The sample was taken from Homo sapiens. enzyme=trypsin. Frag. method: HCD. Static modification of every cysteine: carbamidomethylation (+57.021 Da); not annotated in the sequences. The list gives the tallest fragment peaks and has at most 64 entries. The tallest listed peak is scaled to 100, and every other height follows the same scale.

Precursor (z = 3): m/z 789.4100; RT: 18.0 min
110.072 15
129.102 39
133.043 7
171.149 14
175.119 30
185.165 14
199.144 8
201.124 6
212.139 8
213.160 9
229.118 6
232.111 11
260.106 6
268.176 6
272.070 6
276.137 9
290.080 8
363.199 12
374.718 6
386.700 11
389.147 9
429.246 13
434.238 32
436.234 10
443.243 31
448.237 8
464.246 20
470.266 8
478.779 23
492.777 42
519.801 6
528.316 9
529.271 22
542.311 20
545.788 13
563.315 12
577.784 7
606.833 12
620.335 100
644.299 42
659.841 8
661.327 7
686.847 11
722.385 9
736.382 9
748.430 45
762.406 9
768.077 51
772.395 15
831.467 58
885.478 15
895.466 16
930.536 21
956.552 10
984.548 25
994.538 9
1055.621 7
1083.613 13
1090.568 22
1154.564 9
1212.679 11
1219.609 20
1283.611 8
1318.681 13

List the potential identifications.
KREDDKLVVECVM[Oxidation]KGVTSTR
Confidence in the match: very high, 99%

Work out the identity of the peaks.
620.335 → y6
831.467 → y8-CH4SO
768.077 → precursor-CH4SO+++
748.430 → y7
492.777 → b8++
644.299 → b5
434.238 → b7-H2O++
443.243 → b7++
175.119 → y1
984.548 → b8
529.271 → b4
1090.568 → y10-CH4SO
930.536 → y9-CH4SO
464.246 → y4
1219.609 → y11-CH4SO
542.311 → b9++
895.466 → y8
885.478 → b7
772.395 → b6
185.165 → int(LV-CO)
171.149 → int(VV-CO)
1083.613 → b9
545.788 → y10-CH4SO++
1318.681 → y12-CH4SO
563.315 → y5
363.199 → y3
606.833 → b10++
386.700 → b6++
232.111 → int(CV-CO)
686.847 → b11++
956.552 → a8
389.147 → int(VEC)
276.137 → int(M[Oxidation]K)
213.160 → int(LV)
1154.564 → y10
994.538 → y9
736.382 → b12++
290.080 → int(EC)
1283.611 → y11
199.144 → int(VV)
448.237 → y8++
577.784 → y10++
1055.621 → a9
133.043 → imm(C(cam))
272.070 → int(EC-H2O)
268.176 → b2-NH3
260.106 → int(CV)
229.118 → int(VE)
374.718 → y7++
201.124 → int(VT)

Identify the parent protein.
Fatty acid-binding protein, adipocyte (FABP4, P15090), residues 108 to 127.